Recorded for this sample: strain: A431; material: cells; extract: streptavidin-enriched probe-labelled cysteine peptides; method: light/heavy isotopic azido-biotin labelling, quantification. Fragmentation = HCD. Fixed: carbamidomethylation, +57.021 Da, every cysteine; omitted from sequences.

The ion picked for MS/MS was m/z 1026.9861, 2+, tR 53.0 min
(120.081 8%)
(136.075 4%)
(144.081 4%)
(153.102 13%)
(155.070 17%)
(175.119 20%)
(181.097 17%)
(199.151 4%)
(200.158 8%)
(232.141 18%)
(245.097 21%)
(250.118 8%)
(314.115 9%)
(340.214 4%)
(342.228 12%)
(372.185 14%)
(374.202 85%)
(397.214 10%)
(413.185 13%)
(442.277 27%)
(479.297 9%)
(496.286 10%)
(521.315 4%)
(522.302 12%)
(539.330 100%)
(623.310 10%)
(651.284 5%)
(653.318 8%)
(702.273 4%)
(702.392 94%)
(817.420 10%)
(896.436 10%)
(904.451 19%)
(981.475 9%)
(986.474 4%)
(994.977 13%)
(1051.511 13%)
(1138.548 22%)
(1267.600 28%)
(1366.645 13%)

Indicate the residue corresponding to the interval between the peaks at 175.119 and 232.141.
The match is glycine (G): gap 57.022, residue mass 57.021.

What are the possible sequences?
PGKPM[Oxidation]CVESFSDYPPLGR - 99%

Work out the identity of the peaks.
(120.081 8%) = imm F
(136.075 4%) = imm Y
(144.081 4%) = ?
(153.102 13%) = ?
(155.070 17%) = ?
(175.119 20%) = y1
(181.097 17%) = ?
(199.151 4%) = ?
(200.158 8%) = ?
(232.141 18%) = y2
(245.097 21%) = int. PM[Oxidation]
(250.118 8%) = ?
(314.115 9%) = ?
(340.214 4%) = ?
(342.228 12%) = ?
(372.185 14%) = ?
(374.202 85%) = ?
(397.214 10%) = ?
(413.185 13%) = ?
(442.277 27%) = y4
(479.297 9%) = ?
(496.286 10%) = ?
(521.315 4%) = ?
(522.302 12%) = y5-NH3
(539.330 100%) = y5
(623.310 10%) = ?
(651.284 5%) = ?
(653.318 8%) = ?
(702.273 4%) = ?
(702.392 94%) = y6
(817.420 10%) = y7
(896.436 10%) = ?
(904.451 19%) = y8
(981.475 9%) = ?
(986.474 4%) = ?
(994.977 13%) = parent-CH4SO++
(1051.511 13%) = y9
(1138.548 22%) = y10
(1267.600 28%) = y11
(1366.645 13%) = ?

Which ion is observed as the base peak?
Ion: y5. m/z: 539.330. Corresponds to the last 5 residues (PPLGR), charge 1+.

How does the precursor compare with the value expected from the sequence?
Error in ppm: +6.4 (calculated m/z 1026.9795).